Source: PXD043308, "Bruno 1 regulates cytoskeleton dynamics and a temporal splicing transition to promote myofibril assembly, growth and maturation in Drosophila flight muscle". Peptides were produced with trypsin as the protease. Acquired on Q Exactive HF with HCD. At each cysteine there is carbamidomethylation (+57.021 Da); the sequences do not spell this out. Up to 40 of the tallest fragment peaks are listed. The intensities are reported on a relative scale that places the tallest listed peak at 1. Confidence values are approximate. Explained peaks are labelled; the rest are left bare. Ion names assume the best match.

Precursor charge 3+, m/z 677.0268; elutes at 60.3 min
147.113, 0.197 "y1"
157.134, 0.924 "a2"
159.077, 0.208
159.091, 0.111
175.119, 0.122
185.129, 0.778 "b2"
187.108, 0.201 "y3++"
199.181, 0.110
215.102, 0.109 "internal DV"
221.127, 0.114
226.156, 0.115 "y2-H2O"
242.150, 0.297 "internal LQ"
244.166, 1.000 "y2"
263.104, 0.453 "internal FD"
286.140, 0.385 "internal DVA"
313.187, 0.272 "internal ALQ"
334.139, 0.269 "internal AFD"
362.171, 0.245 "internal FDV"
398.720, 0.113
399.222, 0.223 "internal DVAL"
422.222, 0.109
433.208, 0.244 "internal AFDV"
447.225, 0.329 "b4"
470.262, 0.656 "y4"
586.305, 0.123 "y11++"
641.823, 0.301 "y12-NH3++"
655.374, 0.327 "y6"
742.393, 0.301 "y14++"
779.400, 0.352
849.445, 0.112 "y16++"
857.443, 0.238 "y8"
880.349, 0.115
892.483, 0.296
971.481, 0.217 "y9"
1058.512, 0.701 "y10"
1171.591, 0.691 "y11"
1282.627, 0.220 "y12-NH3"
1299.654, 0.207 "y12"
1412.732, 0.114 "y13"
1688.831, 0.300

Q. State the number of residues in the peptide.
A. Number of residues: 19.

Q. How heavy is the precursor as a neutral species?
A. It is 2028.059 Da, since (m/z − 1.00728) × 3 gives that value.

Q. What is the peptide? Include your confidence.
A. LAFDVALQLSNSDGKPEPK
ID confidence: almost certain, 99%

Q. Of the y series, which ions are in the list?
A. y1, y2, y3, y4, y6, y8, y9, y10, y11, y12, y13, y14 and y16.

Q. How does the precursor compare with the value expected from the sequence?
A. m/z (calc) = 677.0249; error = +2.9 ppm.

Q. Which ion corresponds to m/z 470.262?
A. The signal at m/z 470.262 corresponds to y4, namely the last 4 residues (PEPK), charge 1+.